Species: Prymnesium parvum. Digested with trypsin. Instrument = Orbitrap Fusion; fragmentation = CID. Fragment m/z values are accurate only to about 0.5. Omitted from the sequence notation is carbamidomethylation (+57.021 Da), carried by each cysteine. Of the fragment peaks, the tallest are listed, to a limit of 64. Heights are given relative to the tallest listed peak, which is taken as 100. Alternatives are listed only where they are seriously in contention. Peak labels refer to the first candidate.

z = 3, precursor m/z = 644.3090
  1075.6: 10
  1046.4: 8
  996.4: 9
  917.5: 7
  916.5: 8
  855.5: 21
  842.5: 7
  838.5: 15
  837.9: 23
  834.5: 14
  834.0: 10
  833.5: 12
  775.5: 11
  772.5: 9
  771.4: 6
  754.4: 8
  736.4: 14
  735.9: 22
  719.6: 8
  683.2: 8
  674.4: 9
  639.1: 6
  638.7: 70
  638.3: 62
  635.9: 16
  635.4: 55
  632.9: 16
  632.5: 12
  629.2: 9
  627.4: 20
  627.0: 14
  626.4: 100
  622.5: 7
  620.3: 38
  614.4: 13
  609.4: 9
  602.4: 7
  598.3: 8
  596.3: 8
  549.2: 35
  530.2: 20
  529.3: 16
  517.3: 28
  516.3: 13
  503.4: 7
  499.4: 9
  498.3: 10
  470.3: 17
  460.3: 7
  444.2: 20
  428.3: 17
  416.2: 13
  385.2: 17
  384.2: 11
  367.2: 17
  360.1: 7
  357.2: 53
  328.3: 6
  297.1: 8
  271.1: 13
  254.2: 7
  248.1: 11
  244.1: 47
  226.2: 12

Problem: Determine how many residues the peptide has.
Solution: It contains 18 residues.

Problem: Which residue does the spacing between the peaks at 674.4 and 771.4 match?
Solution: It works out to 97.0, which fits proline (P) (residue mass 97.1).

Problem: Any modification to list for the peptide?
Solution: The answer is no.

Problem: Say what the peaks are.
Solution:
248.1 y2
297.1 b3-NH3
444.2 b4-NH3
530.2 y10^2
549.2 y5
602.4 y6-H2O
620.3 y6
629.2 y12^2
638.7 precursor-H2O^3
674.4 b6
719.6 y7
735.9 y14^2
754.4 b7-NH3
771.4 b7
833.5 b16-H2O^2
834.5 y8
837.9 y16^2
842.5 b16^2
855.5 b8-NH3

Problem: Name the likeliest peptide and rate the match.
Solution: QQGFGRPTPQDVAGDETK, 99%

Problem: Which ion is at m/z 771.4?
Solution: The ion observed at m/z 771.4 is b7. It represents the first 7 residues (QQGFGRP), charge 1+.

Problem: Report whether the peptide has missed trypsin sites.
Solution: Zero.